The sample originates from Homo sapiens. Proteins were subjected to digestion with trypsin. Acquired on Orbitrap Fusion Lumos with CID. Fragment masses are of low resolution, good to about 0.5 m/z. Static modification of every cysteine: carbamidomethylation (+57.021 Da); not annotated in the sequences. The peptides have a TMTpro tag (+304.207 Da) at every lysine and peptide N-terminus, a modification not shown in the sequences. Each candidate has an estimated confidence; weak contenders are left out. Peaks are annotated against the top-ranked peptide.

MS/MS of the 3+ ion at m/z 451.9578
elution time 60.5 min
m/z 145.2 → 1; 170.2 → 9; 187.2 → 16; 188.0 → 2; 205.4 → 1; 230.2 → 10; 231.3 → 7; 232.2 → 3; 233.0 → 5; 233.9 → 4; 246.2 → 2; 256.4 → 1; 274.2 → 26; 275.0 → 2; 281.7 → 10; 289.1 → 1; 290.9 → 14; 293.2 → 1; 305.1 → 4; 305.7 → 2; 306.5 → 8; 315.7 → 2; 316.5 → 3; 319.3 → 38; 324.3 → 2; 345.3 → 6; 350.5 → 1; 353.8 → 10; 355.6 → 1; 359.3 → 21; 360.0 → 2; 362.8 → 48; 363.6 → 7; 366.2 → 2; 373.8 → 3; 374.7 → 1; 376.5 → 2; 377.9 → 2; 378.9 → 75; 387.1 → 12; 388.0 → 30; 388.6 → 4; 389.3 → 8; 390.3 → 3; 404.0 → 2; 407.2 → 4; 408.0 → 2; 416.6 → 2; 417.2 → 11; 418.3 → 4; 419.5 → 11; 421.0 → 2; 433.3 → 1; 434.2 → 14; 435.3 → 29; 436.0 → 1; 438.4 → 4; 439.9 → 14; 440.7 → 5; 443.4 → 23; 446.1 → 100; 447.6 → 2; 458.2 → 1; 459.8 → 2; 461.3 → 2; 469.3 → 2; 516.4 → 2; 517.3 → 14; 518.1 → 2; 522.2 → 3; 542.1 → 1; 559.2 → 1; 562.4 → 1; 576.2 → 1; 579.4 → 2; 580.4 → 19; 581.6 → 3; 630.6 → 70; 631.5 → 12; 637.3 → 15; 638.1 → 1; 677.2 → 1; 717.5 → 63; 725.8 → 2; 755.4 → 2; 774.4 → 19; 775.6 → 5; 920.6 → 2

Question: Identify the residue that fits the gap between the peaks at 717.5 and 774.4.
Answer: Spacing 56.9 -> glycine (G), residue mass 57.0.

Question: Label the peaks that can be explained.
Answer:
  580.4 y2 +EK
  290.9 y2 2+
  637.3 y3 +G
  319.3 y3 2+
  362.8 y4 2+ +S
  419.5 y5 2+ +L
  517.3 b2 +LV
  630.6 b3 +L
  717.5 b4 +S
  359.3 b4 2+
  774.4 b5 +G
  388.0 b5 2+
  434.2 y1-NH3
  353.8 y4-H2O 2+
  378.9 b5-H2O 2+
  443.4 b6-H2O 2+
  446.1 parent-H2O 3+
  518.1 b2 isotope
  631.5 b3 isotope
  775.6 b5 isotope

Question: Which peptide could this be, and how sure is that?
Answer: LVLSGEK (95%)

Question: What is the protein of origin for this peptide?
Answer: Glutamate--cysteine ligase catalytic subunit (GCLC, P48506), residues 67 to 73 (not unique: other genes encoding it, 1).

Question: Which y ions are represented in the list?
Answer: y2, y3, y4 and y5.

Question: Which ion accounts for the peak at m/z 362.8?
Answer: m/z 362.8: y4 2+, the last 4 residues (SGEK), charge 2+.

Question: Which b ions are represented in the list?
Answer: b2, b3, b4 and b5.